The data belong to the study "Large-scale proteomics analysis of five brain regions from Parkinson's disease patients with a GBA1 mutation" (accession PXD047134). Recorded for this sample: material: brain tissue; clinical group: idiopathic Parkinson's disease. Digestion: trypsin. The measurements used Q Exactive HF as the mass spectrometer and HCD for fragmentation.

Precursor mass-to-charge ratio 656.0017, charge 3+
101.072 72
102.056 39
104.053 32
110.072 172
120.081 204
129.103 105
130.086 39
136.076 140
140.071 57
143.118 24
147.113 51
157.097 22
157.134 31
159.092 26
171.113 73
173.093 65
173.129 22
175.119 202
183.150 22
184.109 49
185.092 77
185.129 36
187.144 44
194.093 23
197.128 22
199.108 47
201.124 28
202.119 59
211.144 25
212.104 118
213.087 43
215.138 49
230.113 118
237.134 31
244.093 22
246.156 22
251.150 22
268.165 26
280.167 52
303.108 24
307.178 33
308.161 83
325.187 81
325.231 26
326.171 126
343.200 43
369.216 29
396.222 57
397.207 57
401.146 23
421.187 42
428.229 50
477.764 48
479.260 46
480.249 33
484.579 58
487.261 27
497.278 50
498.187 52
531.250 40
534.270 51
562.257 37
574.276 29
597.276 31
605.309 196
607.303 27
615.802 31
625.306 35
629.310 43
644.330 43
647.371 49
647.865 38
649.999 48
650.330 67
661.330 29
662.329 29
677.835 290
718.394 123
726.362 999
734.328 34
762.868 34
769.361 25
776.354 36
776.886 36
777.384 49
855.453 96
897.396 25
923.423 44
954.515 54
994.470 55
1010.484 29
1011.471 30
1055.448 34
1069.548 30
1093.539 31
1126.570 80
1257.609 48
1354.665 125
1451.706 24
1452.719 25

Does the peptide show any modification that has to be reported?
No, none to report.

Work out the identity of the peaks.
175.119 (y1), 421.187 (y3), 534.270 (y4), 605.309 (y5), 718.394 (y6), 855.453 (y7), 428.229 (y7(2+)), 954.515 (y8), 477.764 (y8(2+)), 1069.548 (y9), 1126.570 (y10), 1257.609 (y11), 629.310 (y11(2+)), 1354.665 (y12), 677.835 (y12(2+)), 1451.706 (y13), 726.362 (y13(2+)), 776.886 (y14(2+)), 230.113 (b2), 343.200 (b3), 212.104 (b2-H2O), 213.087 (b2-NH3), 325.187 (b3-H2O), 326.171 (b3-NH3), 396.222 (b4-H2O), 397.207 (b4-NH3), 497.278 (b5-H2O), 994.470 (b10-H2O), 1093.539 (b11-H2O), 615.802 (b12-H2O(2+)), 101.072 (a1), 202.119 (a2), 649.999 (p-H2O(3+)), 650.330 (p-NH3(3+)), 157.134 (internal LA-CO), 171.113 (internal TP-CO), 173.093 (internal AT), 185.129 (internal LA), 187.144 (internal TL-CO), 197.128 (internal TL-H2O), 199.108 (internal TP), 215.138 (internal TL), 237.134 (internal VH), 251.150 (internal HI), 104.053 (imm. M), 110.072 (imm. H), 777.384 (y14(2+)+i), 1452.719 (y13+i)

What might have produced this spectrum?
QTLATPPMGDVHIAIMDR, near certain, 99%